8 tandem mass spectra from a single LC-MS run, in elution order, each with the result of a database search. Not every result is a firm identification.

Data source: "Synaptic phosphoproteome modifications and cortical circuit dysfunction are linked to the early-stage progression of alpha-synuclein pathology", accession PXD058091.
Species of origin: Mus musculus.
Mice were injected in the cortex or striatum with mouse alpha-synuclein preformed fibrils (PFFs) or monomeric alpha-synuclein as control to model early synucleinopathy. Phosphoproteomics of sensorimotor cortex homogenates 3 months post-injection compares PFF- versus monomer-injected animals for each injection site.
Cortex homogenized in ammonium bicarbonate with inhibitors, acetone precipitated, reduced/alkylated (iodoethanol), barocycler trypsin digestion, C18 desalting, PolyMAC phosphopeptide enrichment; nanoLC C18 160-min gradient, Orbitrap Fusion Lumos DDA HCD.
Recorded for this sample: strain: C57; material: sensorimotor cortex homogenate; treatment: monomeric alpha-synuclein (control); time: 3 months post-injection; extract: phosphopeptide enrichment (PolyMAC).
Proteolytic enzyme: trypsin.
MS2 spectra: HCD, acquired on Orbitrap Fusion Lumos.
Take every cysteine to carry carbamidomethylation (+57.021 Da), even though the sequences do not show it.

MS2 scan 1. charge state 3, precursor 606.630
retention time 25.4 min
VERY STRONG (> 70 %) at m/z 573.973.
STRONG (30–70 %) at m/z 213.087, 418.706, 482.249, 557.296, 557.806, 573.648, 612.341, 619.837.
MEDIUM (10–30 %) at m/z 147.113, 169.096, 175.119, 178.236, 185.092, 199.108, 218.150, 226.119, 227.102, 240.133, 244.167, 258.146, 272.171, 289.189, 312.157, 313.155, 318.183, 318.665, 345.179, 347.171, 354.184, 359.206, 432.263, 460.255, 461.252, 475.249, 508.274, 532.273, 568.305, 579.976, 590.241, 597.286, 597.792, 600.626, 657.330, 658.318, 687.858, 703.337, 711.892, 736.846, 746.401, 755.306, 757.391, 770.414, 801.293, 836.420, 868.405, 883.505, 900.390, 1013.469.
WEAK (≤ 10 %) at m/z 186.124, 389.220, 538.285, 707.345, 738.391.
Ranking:
  ARVDHGAEIITQS(+79.97)PSR via the M+1 peak (fair, 70%)
  ARVDHGAEIIT(+79.97)QSPSR via the M+1 peak (speculative, 5%)
The fragments leave the site open.
Ions assigned, assuming the first: 175.119 [y1], 359.206 [y3], 755.306 [y6], 868.405 [y7], 318.665 [b6²⁺], 354.184 [b7²⁺], 418.706 [b8²⁺], 475.249 [b9²⁺], 657.330 [y6-H3PO4], 770.414 [y7-H3PO4], 883.505 [y8-H3PO4], 345.179 [b7-H2O²⁺], 600.626 [parent-NH3³⁺]

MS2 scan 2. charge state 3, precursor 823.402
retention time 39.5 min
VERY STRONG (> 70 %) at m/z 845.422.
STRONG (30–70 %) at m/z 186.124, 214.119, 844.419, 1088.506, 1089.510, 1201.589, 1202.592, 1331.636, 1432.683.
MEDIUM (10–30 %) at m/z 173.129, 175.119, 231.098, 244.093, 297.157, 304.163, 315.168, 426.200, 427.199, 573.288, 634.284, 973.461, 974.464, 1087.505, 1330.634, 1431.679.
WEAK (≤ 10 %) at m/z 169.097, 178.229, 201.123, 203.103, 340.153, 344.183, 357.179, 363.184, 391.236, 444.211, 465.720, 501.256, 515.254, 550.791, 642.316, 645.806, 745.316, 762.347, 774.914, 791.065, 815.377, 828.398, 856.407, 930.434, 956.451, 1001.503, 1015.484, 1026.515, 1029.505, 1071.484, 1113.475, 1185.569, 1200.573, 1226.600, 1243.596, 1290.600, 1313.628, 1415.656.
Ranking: no reliable match

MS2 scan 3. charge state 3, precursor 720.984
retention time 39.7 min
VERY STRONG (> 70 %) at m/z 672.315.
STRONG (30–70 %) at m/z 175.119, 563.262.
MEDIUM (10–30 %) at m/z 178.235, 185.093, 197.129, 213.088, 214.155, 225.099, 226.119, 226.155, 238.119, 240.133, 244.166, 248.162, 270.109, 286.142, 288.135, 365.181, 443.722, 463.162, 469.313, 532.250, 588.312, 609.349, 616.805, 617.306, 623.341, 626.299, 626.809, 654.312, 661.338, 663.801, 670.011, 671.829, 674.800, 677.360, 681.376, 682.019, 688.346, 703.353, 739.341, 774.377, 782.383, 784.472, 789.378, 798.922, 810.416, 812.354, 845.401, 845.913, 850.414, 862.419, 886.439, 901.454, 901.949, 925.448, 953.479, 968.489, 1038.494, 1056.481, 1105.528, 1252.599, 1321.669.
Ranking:
  LGDPDGAGEPPST(+79.97)PSGLGAGGDR via the M+1 peak (tentative, 60%)
  LGDPDGAGEPPS(+79.97)TPSGLGAGGDR via the M+1 peak (speculative, 30%)
The fragments leave the site open.
Ions assigned, assuming the first: 175.119 [y1], 238.119 [y5²⁺], 532.250 [y6], 789.378 [y9], 886.439 [y10], 443.722 [y10²⁺], 674.800 [y14²⁺], 286.142 [b3], 812.354 [b9], 365.181 [b4-H2O]

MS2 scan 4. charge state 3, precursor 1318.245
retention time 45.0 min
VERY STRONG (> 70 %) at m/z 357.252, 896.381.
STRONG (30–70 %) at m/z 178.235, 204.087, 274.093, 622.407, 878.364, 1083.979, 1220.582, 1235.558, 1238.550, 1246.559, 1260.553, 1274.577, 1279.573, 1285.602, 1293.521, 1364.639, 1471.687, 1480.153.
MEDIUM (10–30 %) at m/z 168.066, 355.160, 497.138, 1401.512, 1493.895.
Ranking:
  EKEDAHADPEIQPMKEDDGTFGEYS(+79.97)DAEDHKPLK via the M+1 peak (speculative, 35%)
  EKEDAHADPEIQPMKEDDGTFGEY(+79.97)SDAEDHKPLK via the M+1 peak (speculative, 15%)
  EKEDAHADPEIQPMKEDDGT(+79.97)FGEYSDAEDHKPLK via the M+1 peak (speculative, 10%)
The fragments leave the site open.
Ions assigned, assuming the first: 357.252 [y3], 622.407 [y5], 1480.153 [y25²⁺], 896.381 [b8], 1235.558 [b11], 878.364 [b8-H2O]

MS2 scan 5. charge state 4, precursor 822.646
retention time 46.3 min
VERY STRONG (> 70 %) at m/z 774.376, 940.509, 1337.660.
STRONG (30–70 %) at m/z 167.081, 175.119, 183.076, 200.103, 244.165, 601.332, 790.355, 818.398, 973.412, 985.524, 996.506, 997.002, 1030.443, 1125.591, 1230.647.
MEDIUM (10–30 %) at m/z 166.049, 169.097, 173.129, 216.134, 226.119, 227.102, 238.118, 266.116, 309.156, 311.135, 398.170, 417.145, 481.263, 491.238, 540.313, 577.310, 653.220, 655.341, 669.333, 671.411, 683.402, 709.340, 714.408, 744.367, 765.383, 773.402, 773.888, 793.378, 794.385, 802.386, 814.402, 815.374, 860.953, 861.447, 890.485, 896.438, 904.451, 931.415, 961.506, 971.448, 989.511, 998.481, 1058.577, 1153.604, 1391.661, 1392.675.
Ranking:
  QGRPS(+79.97)PTS(+79.97)PVKPSSPASKPDGQPELPLTDR via the M+1 peak (tentative, 50%)
  QGRPS(+79.97)PT(+79.97)SPVKPSSPASKPDGQPELPLTDR via the M+1 peak (speculative, 10%)
  QGRPSPT(+79.97)S(+79.97)PVKPSSPASKPDGQPELPLTDR via the M+1 peak (speculative, 10%)
  QGRPS(+79.97)PTSPVKPSS(+79.97)PASKPDGQPELPLTDR via the M+1 peak (speculative, 5%)
The fragments leave the site open.
Ions assigned, assuming the first: 175.119 [y1], 601.332 [y5], 714.408 [y6], 940.509 [y8], 1125.591 [y10], 1337.660 [y12], 669.333 [y12²⁺], 860.953 [y16²⁺], 904.451 [y17²⁺], 996.506 [y19²⁺], 815.374 [b23³⁺], 861.447 [y16²⁺ M+1], 997.002 [y19²⁺ M+1]

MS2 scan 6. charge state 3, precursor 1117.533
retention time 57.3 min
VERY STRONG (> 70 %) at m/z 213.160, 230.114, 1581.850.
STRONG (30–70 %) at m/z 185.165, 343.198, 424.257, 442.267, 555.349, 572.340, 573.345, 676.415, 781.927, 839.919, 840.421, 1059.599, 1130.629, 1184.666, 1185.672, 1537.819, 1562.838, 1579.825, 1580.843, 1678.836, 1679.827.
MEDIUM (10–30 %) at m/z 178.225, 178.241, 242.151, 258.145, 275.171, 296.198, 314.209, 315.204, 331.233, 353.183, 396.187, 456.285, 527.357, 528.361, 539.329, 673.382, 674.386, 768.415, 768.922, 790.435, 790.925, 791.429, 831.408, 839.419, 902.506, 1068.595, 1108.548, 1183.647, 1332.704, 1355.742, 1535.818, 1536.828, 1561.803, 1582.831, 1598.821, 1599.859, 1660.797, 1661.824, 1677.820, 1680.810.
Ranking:
  T(+79.97)HTNVMNATSPPAGSNGNSVTTPGNSVPPPLPR via the M+1 peak (speculative, 30%)
  THTNVMNATS(+79.97)PPAGSNGNSVTTPGNSVPPPLPR via the M+1 peak (speculative, 10%)
The fragments leave the site open.
Ions assigned, assuming the first: 676.415 [y6], 1130.629 [y11], 1332.704 [y13]

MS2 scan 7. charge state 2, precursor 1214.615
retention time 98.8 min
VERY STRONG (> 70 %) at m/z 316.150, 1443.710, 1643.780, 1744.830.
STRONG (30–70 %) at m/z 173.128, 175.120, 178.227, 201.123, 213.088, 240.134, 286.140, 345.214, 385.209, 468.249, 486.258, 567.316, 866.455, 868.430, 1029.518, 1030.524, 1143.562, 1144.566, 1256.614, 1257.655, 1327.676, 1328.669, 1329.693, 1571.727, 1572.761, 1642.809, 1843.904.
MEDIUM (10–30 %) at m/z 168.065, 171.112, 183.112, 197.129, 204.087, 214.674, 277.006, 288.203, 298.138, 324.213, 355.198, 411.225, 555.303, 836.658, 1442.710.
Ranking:
  TVDIGVVTAEDALN(+0.98)YGFSGVMLR (good, 85%)
Share of listed intensity explained: 60%
Bond coverage: 14 of 22
Ions assigned: 175.120 [y1], 288.203 [y2], 866.455 [y8], 1029.518 [y9], 1144.566 [y10], 1328.669 [y12], 1443.710 [y13], 1572.761 [y14], 1643.780 [y15], 1744.830 [y16], 1843.904 [y17], 201.123 [b2], 316.150 [b3], 486.258 [b5], 183.112 [b2-H2O], 298.138 [b3-H2O], 411.225 [b4-H2O], 468.249 [b5-H2O], 567.316 [b6-H2O], 173.128 [a2], 171.112 [int. IG], 286.140 [int. DIG], 385.209 [int. VDIG]

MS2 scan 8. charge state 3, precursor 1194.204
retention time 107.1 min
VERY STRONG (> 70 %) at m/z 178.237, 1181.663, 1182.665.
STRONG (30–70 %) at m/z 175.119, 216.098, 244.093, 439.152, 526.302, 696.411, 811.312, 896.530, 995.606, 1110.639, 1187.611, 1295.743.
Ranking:
  NEET(+79.97)PEEGN(+0.98)QPWLCGESFTLADVSLAVTLHR (tentative, 55%)
  NEET(+79.97)PEEGNQ(+0.98)PWLCGESFTLADVSLAVTLHR (speculative, 15%)
  NEET(+79.97)PEEGNQPWLCGESFTLADVSLAVTLHR via the M+1 peak (speculative, 15%)
The extra dalton could be deamidation or an isotope peak.
Ions assigned, assuming the first: 175.119 [y1], 526.302 [y4], 696.411 [y6], 896.530 [y8], 995.606 [y9], 1110.639 [y10], 1181.663 [y11], 244.093 [b2], 811.312 [b7-H3PO4], 216.098 [a2], 1182.665 [y11 M+1]